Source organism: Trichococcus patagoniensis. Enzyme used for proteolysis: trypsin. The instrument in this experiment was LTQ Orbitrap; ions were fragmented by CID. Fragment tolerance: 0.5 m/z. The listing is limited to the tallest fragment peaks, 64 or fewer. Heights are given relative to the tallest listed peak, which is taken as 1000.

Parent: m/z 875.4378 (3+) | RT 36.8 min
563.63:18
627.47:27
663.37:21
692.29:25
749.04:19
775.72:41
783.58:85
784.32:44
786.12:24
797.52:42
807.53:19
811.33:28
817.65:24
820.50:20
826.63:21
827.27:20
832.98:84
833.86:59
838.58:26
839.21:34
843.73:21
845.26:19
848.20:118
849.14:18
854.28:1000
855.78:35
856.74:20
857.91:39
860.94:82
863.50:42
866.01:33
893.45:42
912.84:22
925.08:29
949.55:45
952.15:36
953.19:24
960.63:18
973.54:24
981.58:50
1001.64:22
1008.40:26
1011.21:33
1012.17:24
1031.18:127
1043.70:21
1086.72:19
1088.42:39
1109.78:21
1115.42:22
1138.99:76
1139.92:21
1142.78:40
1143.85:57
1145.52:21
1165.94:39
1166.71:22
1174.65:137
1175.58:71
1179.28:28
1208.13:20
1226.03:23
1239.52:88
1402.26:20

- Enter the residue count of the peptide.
  The peptide is 23 residues long.

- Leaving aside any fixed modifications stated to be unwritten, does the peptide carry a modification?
  Affirmative: oxidation on M1 and oxidation on M20.

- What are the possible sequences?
  #1 M(ox)EATDVIKRPIITEASMLAM(ox)DEK	0.85
#2 M(ox)EATDVIKRPIITEASM(ox)LAMDEK	0.10
Positional isomers that this scan does not fully resolve.

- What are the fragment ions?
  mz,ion
663.37,b6
860.94,y15²⁺
925.08,y16²⁺
952.15,b17²⁺
981.58,y17²⁺
1031.18,y18²⁺
1174.65,y21²⁺
1239.52,b22²⁺ or y22²⁺

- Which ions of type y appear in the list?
  y15, y16, y17, y18 and y21.

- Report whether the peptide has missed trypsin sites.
  Missed cleavage count: 1; located after K8.

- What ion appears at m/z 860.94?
  At m/z 860.94: y15²⁺, corresponding to the last 15 residues (RPIITEASMLAMDEK), charge 2+.

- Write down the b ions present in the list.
  b6 and b17.